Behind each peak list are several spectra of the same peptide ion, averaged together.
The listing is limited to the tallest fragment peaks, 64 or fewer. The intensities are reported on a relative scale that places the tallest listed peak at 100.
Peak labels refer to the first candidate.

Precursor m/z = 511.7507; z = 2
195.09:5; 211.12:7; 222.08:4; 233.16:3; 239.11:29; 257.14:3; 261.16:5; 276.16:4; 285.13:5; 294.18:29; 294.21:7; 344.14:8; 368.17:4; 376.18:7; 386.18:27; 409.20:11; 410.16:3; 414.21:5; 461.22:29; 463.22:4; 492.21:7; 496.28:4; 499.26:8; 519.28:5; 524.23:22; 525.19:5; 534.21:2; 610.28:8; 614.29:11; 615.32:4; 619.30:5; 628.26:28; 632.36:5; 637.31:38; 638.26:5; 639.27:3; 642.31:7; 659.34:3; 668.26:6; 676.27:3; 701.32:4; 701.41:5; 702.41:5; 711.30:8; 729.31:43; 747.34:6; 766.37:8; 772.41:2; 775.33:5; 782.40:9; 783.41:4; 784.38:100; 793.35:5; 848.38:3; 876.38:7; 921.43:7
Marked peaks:
294.18 y2 +FK
409.20 y3 +D
524.23 y4 +D
637.31 y5 +L
784.38 y6 +F
921.43 y7 +H
461.22 y7^2+
239.11 b2 +TH
386.18 b3 +F
499.26 b4 +L
614.29 b5 +D
729.31 b6 +D
876.38 b7 +F
276.16 y2-H2O
619.30 y5-H2O
766.37 y6-H2O
368.17 b3-H2O
711.30 b6-H2O
211.12 a2
701.32 a6
848.38 a7
233.16 int(FL-CO)
257.14 int(HF-CO)
261.16 int(FL)
285.13 int(HF)
344.14 int(LDD)
376.18 int(FLD)
Top candidate: THFLDDFK
Match probability: 99%
Not ruled out: none close
Modified residues: none | Formula: C48H67N11O14 | Theoretical neutral mass: 1021.4869 Da | Intensity explained: 73% | Backbone bonds with an ion: 7 of 7

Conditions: Biological source: Zea mays. Fragmentation technique: CID.